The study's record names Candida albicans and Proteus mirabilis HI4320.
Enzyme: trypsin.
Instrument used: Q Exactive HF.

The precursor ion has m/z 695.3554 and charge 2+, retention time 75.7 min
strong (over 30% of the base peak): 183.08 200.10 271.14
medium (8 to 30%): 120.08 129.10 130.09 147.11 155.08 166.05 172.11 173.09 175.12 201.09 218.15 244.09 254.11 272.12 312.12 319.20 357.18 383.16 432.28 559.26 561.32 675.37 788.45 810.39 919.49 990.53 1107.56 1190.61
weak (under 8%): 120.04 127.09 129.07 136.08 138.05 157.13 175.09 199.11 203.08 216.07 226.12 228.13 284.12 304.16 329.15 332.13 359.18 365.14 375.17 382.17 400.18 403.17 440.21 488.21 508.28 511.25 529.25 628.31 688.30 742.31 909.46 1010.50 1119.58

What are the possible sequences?
AQAEAMLNELTAK
Match confidence: 99%
Also possible: none found

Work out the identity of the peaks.
| m/z | ion |
|---|---|
| 129.10 | y1-H2O |
| 130.09 | y1-NH3 |
| 147.11 | y1 |
| 155.08 | internal-TA-H2O |
| 172.11 | a2 |
| 173.09 | internal-TA |
| 175.09 | internal-AM-CO |
| 183.08 | b2-NH3 |
| 200.10 | b2 |
| 201.09 | internal-AE |
| 203.08 | internal-AM |
| 218.15 | y2 |
| 228.13 | internal-LN |
| 244.09 | internal-NE |
| 254.11 | b3-NH3 |
| 271.14 | b3 |
| 272.12 | internal-AEA |
| 319.20 | y3 |
| 329.15 | internal-QAE |
| 332.13 | internal-EAM |
| 357.18 | internal-LNE |
| 359.18 | internal-MLN |
| 382.17 | b4-H2O |
| 383.16 | b4-NH3 |
| 400.18 | b4 |
| 403.17 | internal-AEAM |
| 432.28 | y4 |
| 488.21 | internal-MLNE |
| 561.32 | y5 |
| 675.37 | y6 |
| 788.45 | y7 |
| 919.49 | y8 |
| 990.53 | y9 |
| 1119.58 | y10 |
| 1190.61 | y11 |

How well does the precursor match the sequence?
Calculation gives m/z 695.3558, hence an error of -0.5 ppm.